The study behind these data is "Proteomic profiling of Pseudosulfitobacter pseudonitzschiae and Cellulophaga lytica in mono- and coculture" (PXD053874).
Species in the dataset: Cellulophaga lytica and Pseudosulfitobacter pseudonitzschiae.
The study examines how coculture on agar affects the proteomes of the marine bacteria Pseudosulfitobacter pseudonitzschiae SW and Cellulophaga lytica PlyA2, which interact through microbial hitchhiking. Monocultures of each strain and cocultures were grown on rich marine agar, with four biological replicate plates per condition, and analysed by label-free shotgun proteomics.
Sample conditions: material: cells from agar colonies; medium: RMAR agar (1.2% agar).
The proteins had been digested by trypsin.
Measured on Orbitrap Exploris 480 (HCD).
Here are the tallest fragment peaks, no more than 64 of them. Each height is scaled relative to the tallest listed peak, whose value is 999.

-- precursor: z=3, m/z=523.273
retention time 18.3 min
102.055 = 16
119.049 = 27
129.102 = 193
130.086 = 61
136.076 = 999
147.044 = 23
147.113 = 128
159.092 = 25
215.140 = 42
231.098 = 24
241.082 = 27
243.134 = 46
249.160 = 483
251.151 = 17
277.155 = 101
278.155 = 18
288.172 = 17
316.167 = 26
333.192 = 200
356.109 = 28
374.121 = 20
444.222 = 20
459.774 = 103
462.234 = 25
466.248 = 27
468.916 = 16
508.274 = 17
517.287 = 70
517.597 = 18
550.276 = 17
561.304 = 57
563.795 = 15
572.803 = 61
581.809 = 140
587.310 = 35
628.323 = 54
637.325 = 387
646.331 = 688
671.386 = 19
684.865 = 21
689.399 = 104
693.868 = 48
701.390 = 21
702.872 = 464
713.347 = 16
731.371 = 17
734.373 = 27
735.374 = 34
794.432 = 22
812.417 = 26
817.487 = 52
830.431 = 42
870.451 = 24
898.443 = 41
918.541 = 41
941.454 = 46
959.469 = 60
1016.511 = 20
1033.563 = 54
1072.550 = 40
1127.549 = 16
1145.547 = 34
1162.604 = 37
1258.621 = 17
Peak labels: 102.055 -> E immonium, 129.102 -> y1-H2O, 130.086 -> y1-NH3, 136.076 -> Y immonium, 147.113 -> y1, 159.092 -> W immonium, 215.140 -> internal LE-CO, 243.134 -> internal LE, 249.160 -> a2, 277.155 -> b2, 316.167 -> y2-NH3, 333.192 -> y2, 356.109 -> internal EED-H2O, 374.121 -> internal EED, 444.222 -> y3-H2O, 459.774 -> y7²⁺, 462.234 -> y3, 468.916 -> y11³⁺, 517.287 -> y8²⁺, 517.597 -> p-NH3³⁺, 561.304 -> y4, 572.803 -> y9-H2O²⁺, 581.809 -> y9²⁺, 637.325 -> y10-H2O²⁺, 646.331 -> y10²⁺, 671.386 -> y5-H2O, 689.399 -> y5, 693.868 -> y11-H2O²⁺, 702.872 -> y11²⁺, 817.487 -> y6, 918.541 -> y7, 1033.563 -> y8, 1162.604 -> y9
Interpretation: YLEEDTKKVEWK 99%
Modifications: none
Chemical formula: C72H110N16O23
Explained intensity: 85%
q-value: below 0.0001